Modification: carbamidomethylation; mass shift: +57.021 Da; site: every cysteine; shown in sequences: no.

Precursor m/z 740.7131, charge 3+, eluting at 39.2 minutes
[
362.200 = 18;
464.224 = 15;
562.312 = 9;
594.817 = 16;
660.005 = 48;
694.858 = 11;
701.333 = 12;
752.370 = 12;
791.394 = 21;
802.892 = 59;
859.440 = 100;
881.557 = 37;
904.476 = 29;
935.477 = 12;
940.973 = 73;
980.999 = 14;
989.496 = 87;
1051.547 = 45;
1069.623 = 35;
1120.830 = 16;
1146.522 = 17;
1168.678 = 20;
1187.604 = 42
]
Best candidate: LEPYITDTVHFINDSISQK (almost certain, 99%)
PTMs: none | Elemental formula: C100H154N24O33 | Explained intensity: 64% | Protein's organism: Arabidopsis thaliana | Measured neutral mass: 2219.117 Da
Identified fragments: y3 362.200, y5 562.312, y7 791.394, y8 904.476, y9 1051.547, y12(2+) 694.858, y13(2+) 752.370, y14(2+) 802.892, y15(2+) 859.440, y16(2+) 940.973, y17(2+) 989.496, y17-17(2+) 980.999

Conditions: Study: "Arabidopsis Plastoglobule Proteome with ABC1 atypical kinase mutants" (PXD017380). organism=Arabidopsis thaliana. Recorded for this sample: strain: Col-0; time: 2.5 weeks growth; medium: soil, 16 hour photoperiod. Enzyme used for proteolysis: trypsin. Acquisition was done on Q Exactive.